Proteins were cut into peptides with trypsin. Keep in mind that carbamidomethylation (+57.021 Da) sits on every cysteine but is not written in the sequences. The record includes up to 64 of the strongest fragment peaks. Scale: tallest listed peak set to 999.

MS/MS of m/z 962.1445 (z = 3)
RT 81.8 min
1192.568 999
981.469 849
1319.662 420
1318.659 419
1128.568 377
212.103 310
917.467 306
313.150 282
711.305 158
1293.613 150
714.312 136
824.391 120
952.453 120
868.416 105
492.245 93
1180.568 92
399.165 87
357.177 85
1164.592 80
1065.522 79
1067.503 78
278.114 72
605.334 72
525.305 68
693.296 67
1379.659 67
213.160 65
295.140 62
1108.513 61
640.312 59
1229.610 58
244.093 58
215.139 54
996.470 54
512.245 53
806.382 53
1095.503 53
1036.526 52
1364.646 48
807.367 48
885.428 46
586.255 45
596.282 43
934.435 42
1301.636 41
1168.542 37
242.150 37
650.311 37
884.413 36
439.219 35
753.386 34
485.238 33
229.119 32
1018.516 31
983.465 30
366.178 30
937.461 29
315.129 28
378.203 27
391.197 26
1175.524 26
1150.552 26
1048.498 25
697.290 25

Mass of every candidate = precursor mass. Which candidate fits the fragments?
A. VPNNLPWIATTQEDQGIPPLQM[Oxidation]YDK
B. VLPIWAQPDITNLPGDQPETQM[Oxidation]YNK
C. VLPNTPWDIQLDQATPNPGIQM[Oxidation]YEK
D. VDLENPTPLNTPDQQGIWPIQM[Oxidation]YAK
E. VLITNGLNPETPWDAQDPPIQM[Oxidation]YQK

Final answer: C, VLPNTPWDIQLDQATPNPGIQM[Oxidation]YEK. How many b and y ions does each candidate match? 0 for A, 1 for B, 14 for C, 0 for D and 1 for E.

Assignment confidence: secure, 99%
Peak labels: 213.16 (b2+) | 295.14 (int PNT-H2O) | 313.15 (int PNT) | 315.13 (int DQA) | 357.18 (int DIQ) | 366.18 (int PNPG) | 399.17 (int PWD) | 439.22 (y3+) | 485.24 (int QLDQ) | 525.31 (b5+) | 586.26 (y4+) | 596.28 (int PNTPW) | 605.33 (b6-NH3+) | 640.31 (int PWDIQ) | 650.31 (y5-CH4SO+) | 697.29 (y5-NH3+) | 711.31 (int PNTPWD) | 714.31 (y5+) | 884.41 (y7+) | 917.47 (y8-CH4SO+) | 981.47 (y8+) | 1018.52 (b9-H2O+) | 1036.53 (b9+) | 1095.50 (y9+) | 1128.57 (y10-CH4SO+) | 1164.59 (b10+) | 1175.52 (y10-NH3+) | 1180.57 (y20++) | 1192.57 (y10+) | 1229.61 (y11-CH4SO+) | 1293.61 (y11+) | 1364.65 (y12+)
Probably mixed in: TLYNIPIGNSLFDEAGAK (2+, m/z 962.00): 215.14 (b2+) | 378.20 (b3+) | 492.25 (b4+) | 937.46 (y9+) | 1318.66 (y13+)